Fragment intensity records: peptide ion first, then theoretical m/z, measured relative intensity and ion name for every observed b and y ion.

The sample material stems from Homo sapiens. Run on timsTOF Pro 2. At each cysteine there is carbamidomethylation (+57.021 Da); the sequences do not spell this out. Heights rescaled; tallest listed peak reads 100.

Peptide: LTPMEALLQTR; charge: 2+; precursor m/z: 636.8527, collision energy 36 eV
(517.3093, 100%) [y4]
(630.3933, 73%) [y5]
(701.4305, 42%) [y6]
(830.4730, 10%) [y7]
(961.5135, 43%) [y8]
(1058.5663, 32%) [y9]

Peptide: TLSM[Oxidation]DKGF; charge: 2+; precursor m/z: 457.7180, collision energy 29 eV
(351.2027, 88%) [y3]
(466.2296, 100%) [y4]
(613.2650, 43%) [y5]
(700.2971, 73%) [y6]
(813.3811, 65%) [y7]

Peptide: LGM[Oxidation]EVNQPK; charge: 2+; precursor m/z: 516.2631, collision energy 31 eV
(546.2592, 36%) [b5]
(585.3355, 85%) [y5]
(714.3781, 61%) [y6]
(861.4135, 65%) [y7]
(918.4349, 100%) [y8]

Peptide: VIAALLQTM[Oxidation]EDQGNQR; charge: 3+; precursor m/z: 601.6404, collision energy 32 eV
(417.2205, 68%) [y3]
(468.3181, 83%) [b5]
(581.4021, 54%) [b6]
(602.3005, 81%) [y5]
(717.3275, 100%) [y6]
(846.3701, 62%) [y7]
(852.4227, 73%) [y15^2+]
(993.4055, 49%) [y8]
(1094.4531, 62%) [y9]
(1222.5117, 40%) [y10]